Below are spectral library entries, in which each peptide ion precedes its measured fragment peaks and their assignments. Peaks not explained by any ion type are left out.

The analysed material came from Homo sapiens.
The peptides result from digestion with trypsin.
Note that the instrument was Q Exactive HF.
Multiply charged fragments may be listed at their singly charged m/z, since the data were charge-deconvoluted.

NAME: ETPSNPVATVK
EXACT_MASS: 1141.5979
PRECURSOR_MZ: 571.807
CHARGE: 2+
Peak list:
147.11 [495] = y1 / 203.10 [231] = a2 / 213.09 [126] = b2-H2O / 231.10 [121] = b2
281.12 [222] = internal PSN-H2O / 299.13 [288] = internal PSN / 347.23 [152] = y3 / 418.26 [197] = y4
614.39 [909] = y6 / 728.43 [307] = y7 / 815.46 [398] = y8 / 912.51 [999] = y9
END
Confidence in the match: 99%

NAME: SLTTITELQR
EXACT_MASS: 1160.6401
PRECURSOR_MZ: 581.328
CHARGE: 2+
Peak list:
158.09 [66] = y1-NH3 / 173.13 [999] = a2 / 175.12 [319] = y1 / 185.09 [129] = internal TT-H2O
187.14 [67] = internal LT-CO / 201.12 [450] = b2 / 203.10 [64] = internal TT / 215.14 [89] = internal LT
284.16 [72] = b3-H2O / 286.15 [51] = y2-NH3 / 302.17 [90] = b3 / 385.21 [119] = b4-H2O
416.26 [119] = y3 / 545.30 [151] = y4 / 646.35 [800] = y5 / 759.44 [465] = y6
860.48 [434] = y7 / 961.53 [610] = y8
END
Confidence in the match: 99%

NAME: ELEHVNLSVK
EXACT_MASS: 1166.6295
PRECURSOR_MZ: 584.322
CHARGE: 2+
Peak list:
147.11 [999] = y1 / 215.14 [921] = a2 / 225.12 [170] = b2-H2O / 243.13 [325] = b2
491.22 [309] = b4-H2O / 509.23 [167] = b4 / 560.34 [352] = y5 / 659.40 [365] = y6
704.33 [273] = b6-H2O / 796.47 [543] = y7 / 817.41 [226] = b7-H2O
END
Confidence in the match: 99%

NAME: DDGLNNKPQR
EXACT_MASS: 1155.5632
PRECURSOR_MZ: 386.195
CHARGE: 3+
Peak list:
175.12 [365] = y1 / 203.07 [327] = a2 / 226.12 [164] = internal PQ / 231.06 [204] = b2
378.71 [174] = y6(2+) / 400.23 [999] = y3 / 528.33 [213] = y4 / 642.36 [249] = y5
739.39 [140] = y6-NH3 / 756.41 [269] = y6
END
Confidence in the match: 99%

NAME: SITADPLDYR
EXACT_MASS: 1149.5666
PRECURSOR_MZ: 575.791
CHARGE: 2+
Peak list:
173.13 [883] = a2 / 175.12 [368] = y1 / 201.12 [375] = b2 / 338.18 [587] = y2
663.34 [999] = y5 / 778.37 [126] = y6 / 950.45 [264] = y8
END
Confidence in the match: 99%